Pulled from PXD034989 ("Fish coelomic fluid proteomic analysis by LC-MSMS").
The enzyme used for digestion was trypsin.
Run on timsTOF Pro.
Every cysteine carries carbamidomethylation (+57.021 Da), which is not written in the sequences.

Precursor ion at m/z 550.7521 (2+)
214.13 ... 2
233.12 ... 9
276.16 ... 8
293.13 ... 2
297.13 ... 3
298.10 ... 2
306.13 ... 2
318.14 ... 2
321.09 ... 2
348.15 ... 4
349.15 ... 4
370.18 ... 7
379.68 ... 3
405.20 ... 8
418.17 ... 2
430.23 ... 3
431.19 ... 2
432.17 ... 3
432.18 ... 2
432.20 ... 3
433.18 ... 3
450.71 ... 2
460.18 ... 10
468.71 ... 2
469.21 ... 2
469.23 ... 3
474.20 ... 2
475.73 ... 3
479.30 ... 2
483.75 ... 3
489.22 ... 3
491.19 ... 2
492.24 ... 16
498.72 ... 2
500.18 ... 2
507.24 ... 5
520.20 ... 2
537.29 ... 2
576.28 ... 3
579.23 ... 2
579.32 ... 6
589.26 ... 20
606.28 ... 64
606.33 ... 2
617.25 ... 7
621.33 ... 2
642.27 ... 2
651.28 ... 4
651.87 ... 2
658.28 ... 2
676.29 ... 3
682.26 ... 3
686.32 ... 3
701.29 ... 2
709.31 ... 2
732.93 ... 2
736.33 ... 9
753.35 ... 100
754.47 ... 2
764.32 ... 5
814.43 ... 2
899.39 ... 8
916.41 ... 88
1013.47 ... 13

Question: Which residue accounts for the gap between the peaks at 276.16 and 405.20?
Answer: Observed difference: 129.04. Matching residue: glutamate (E). Residue mass: 129.04.

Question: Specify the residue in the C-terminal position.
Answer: That is arginine (R).

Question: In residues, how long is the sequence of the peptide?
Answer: Number of residues: 9.

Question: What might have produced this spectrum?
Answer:
1. SPYFNSETR, firm, 99%

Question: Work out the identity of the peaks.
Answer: 753.35: y6, 916.41: y7, 606.28: y5, 589.26: y5-NH3, 492.24: y4, 1013.47: y8, 736.33: y6-NH3, 276.16: y2, 405.20: y3, 899.39: y7-NH3, 507.24: y8^2+, 349.15: FNS internal, 348.15: b3, 432.17: NSET internal, 498.72: y8-NH3^2+

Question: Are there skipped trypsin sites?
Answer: It has none.